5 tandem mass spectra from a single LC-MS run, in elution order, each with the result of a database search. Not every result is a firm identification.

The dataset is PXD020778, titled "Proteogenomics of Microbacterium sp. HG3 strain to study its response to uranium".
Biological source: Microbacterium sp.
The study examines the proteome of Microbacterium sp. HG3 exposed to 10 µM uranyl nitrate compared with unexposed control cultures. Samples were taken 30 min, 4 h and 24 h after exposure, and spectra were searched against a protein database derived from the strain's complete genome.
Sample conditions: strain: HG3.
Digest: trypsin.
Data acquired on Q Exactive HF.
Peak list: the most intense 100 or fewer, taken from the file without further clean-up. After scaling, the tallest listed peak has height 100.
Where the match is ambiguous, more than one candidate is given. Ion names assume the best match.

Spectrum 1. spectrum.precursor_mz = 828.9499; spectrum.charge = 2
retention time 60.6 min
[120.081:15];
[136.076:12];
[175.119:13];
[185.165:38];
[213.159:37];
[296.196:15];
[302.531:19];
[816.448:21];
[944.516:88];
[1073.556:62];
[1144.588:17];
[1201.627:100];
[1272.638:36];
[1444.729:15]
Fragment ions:
y1 +R 175.119
y7 816.448
y9 +GA 944.516
y10 +E 1073.556
y11 +A 1144.588
y12 +G 1201.627
y13 +A 1272.638
y15 +TA 1444.729
b2 +LV 213.159
b3-H2O 296.196
a2 185.165
Candidates:
1. LVTAAGAEGASLQELAR (confidence 99%)
Monoisotopic mass: 1655.8842 Da
Error: +0.6 ppm
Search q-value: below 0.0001

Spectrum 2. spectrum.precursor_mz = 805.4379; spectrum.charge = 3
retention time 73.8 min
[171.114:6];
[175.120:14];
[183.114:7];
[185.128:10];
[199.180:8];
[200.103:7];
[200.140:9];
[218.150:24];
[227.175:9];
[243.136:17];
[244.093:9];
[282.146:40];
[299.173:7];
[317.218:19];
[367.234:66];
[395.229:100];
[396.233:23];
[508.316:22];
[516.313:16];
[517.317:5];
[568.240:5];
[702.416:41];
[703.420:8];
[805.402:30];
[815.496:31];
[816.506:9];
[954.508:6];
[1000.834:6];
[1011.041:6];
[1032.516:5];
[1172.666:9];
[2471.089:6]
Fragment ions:
y2 +AK 218.150
y3 +V 317.218
y5 +AQ 516.313
y7 +SV 702.416
y8 +L 815.496
y11 +DNK 1172.666
b3 +[-17.0265]-QVA 282.146
b4 +L 395.229
b5 +L 508.316
y2-H2O 200.140
a2 183.114
a4 367.234
int. VA 171.114
int. AL 185.128
int. LL-CO 199.180
int. AQ 200.103
int. LL 227.175
int. LE 243.136
int. QD 244.093
int. VAQ 299.173
b4+i 396.233
y5+i 517.317
y7+i 703.420
y8+i 816.506
Candidates:
1. [-17.0265]-QVALLEQDYAKDNKLSVAQVAK (confidence 90%)
Monoisotopic mass: 2413.2853 Da
Error: +2.7 ppm
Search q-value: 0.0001

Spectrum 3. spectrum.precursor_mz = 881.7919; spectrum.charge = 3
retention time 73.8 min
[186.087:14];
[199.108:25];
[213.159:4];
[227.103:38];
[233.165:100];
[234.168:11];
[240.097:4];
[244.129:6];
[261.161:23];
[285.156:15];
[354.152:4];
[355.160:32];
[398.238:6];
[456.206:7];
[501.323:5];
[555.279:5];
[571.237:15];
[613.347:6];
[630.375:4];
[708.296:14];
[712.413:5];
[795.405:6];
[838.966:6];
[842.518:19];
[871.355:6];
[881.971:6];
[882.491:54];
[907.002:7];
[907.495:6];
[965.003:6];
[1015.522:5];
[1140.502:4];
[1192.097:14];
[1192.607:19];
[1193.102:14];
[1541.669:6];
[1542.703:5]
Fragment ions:
y4 501.323
y5 +E 630.375
y7 +LV 842.518
y16^2 907.002
y21^2 1192.097
b2 +LF 261.161
y5-NH3 613.347
y6-NH3 712.413
a2 233.165
int. PE-CO 199.108
int. LV 213.159
int. PE 227.103
int. PEQ 355.160
int. PEQT 456.206
int. PEQTD 571.237
int. PEQTDH 708.296
a2+i 234.168
y21^2+i 1192.607
y21^2+2i 1193.102
Candidates:
1. LFPEQTDHYAVVNTADLVEAVRR (confidence 60%)

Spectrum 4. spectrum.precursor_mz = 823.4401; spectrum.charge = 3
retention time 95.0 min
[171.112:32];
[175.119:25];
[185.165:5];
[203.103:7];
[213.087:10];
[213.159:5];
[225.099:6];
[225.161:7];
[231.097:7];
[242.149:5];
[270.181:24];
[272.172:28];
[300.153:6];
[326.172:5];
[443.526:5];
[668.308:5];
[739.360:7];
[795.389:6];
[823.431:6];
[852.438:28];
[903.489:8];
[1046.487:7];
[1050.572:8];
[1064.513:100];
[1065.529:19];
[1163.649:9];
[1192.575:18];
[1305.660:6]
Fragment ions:
y1 +R 175.119
y5 668.308
y6 +A 739.360
y7 +L 852.438
y9 +PD 1064.513
y10 +Q 1192.575
y11 +I 1305.660
b2 +AV 171.112
b3 +V 270.181
b9 903.489
b10 +F 1050.572
b11 +I 1163.649
int. PD 213.087
int. IQ 242.149
int. PDL 326.172
Candidates:
1. AVVVADGKYFIIQPDLASWGYR (confidence 99%)
Monoisotopic mass: 2467.2900 Da
Error: +3.4 ppm
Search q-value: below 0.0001

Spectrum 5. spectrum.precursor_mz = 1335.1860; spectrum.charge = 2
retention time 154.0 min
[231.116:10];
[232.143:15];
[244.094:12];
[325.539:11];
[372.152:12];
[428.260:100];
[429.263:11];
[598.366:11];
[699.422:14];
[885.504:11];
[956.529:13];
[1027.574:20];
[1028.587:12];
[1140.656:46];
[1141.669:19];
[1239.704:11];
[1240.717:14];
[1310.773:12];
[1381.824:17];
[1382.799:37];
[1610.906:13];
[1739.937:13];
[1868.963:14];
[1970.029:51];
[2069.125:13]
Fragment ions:
y2 +GR 232.143
y4 +PV 428.260
y6 +GI 598.366
y7 +T 699.422
y8 +W 885.504
y9 +A 956.529
y10 +A 1027.574
y11 +I 1140.656
y12 +V 1239.704
y13 +A 1310.773
y14 +A 1381.824
b2 +MV 231.116
int. NE 244.094
int. NEQ 372.152
y4+i 429.263
y11+i 1141.669
y12+i 1240.717
Candidates:
1. MVNEQVTEEDIAAVIAAWTGIPVGR (confidence 90%)
Monoisotopic mass: 2668.3531 Da
Error: +1.6 ppm
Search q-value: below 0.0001